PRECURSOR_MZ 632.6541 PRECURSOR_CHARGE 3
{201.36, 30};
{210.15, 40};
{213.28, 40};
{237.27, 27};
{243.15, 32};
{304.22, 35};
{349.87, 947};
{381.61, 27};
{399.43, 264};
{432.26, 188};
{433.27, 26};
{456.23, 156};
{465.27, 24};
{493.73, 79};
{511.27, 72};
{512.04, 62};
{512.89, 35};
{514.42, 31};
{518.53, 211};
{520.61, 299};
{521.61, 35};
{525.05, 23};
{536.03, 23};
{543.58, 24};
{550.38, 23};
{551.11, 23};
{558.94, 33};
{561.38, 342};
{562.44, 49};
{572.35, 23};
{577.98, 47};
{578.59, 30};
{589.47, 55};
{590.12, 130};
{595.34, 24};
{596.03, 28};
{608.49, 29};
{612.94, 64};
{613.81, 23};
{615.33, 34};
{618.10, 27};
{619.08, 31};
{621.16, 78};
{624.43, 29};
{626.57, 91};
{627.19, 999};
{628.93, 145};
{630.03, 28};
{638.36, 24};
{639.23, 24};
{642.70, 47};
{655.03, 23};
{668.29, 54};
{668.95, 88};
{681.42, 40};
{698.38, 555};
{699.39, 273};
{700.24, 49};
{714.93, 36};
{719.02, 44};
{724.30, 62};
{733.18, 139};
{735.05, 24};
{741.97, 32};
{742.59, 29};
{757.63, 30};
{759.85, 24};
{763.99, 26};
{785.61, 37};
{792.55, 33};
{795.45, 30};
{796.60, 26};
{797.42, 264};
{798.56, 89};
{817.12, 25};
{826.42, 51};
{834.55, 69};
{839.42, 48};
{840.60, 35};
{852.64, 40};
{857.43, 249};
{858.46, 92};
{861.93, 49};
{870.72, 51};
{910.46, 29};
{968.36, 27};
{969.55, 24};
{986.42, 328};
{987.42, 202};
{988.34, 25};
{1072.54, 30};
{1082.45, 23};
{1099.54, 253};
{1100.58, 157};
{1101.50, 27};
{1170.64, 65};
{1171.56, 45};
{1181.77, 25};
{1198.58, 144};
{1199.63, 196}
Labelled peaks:
432.26,y3 +KER
561.38,y4 +E
698.38,y5 +H
349.87,y5++
797.42,y6 +V
399.43,y6++
910.46,y7 +L
456.23,y7++
520.61,y8++ +E
518.53,y12+++
834.55,y13++ +D
857.43,b7
986.42,b8 +E
493.73,b8++
1099.54,b9 +L
1198.58,b10 +V
668.29,b11++ +H
733.18,b12++ +E
595.34,b5-H2O
839.42,b7-H2O
626.57,parent-H2O+++
433.27,y3 iso1
562.44,y4 iso1
699.39,y5 iso1
798.56,y6 iso1
858.46,b7 iso1
987.42,b8 iso1
1100.58,b9 iso1
Assignment: EVDRLEDELVHEKER
ID confidence: 0.99
PTMs: none
Error: +1.1 ppm
Backbone bonds with an ion: 8 of 14
Protein: Tropomyosin isoforms a/b/d/f (lev-11, Q22866)
Protein positions: 252-266
Residues the ladder does not order: E1-V2, R4-D7, K13-R15

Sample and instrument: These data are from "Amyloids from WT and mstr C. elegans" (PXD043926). The biological source of the sample is Caenorhabditis elegans. Experimental condition: strain: N2; genotype: wild type; material: whole worms; time: young adult; extract: amyloid enrichment (water-recovered, NaCl-precipitated insoluble fraction). The digestion used trypsin. Measured on Orbitrap Fusion Lumos (HCD). MS2 resolution: low (0.5 m/z tolerance).